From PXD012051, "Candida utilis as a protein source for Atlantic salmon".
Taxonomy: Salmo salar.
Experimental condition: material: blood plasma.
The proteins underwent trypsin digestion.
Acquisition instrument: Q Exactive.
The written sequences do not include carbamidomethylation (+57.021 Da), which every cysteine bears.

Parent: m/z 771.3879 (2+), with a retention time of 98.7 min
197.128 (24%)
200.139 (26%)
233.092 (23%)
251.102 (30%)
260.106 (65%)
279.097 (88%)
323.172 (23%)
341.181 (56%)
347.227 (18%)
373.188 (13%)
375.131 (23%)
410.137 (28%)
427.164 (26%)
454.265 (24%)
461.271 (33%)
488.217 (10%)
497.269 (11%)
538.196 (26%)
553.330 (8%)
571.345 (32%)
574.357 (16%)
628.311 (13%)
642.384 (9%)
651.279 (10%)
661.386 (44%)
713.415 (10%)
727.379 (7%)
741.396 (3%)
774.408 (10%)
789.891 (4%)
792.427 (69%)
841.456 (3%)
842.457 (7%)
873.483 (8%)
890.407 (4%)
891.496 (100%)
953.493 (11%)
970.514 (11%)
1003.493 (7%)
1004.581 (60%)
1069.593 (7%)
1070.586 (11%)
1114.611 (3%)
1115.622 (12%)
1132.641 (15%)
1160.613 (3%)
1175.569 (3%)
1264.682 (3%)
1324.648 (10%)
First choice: YDMQIVMSLNTVK
How sure: 99%
Modifications: none
Calculated monoisotopic mass: 1540.7629 Da
Precursor mass error: -1.1 ppm
Backbone bonds with an ion: 9 of 12
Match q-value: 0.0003
Protein: Apolipoprotein B-100 (LOC106571178, A0A1S3M854)
Protein positions: 2446-2458
Neutral mass: 1540.761 Da
Peak identities:
197.128 (24%) <?>
200.139 (26%) <?>
233.092 (23%) <?>
251.102 (30%) <a2>
260.106 (65%) <internal MQ>
279.097 (88%) <b2>
323.172 (23%) <?>
341.181 (56%) <?>
347.227 (18%) <y3>
373.188 (13%) <internal MQI>
375.131 (23%) <internal DMQ>
410.137 (28%) <b3>
427.164 (26%) <?>
454.265 (24%) <?>
461.271 (33%) <y4>
488.217 (10%) <internal DMQI>
497.269 (11%) <?>
538.196 (26%) <b4>
553.330 (8%) <?>
571.345 (32%) <?>
574.357 (16%) <y5>
628.311 (13%) <?>
642.384 (9%) <?>
651.279 (10%) <b5>
661.386 (44%) <y6>
713.415 (10%) <?>
727.379 (7%) <?>
741.396 (3%) <?>
774.408 (10%) <?>
789.891 (4%) <?>
792.427 (69%) <y7>
841.456 (3%) <?>
842.457 (7%) <?>
873.483 (8%) <y8-H2O>
890.407 (4%) <?>
891.496 (100%) <y8>
953.493 (11%) <?>
970.514 (11%) <?>
1003.493 (7%) <?>
1004.581 (60%) <y9>
1069.593 (7%) <?>
1070.586 (11%) <?>
1114.611 (3%) <?>
1115.622 (12%) <y10-NH3>
1132.641 (15%) <y10>
1160.613 (3%) <?>
1175.569 (3%) <?>
1264.682 (3%) <?>
1324.648 (10%) <?>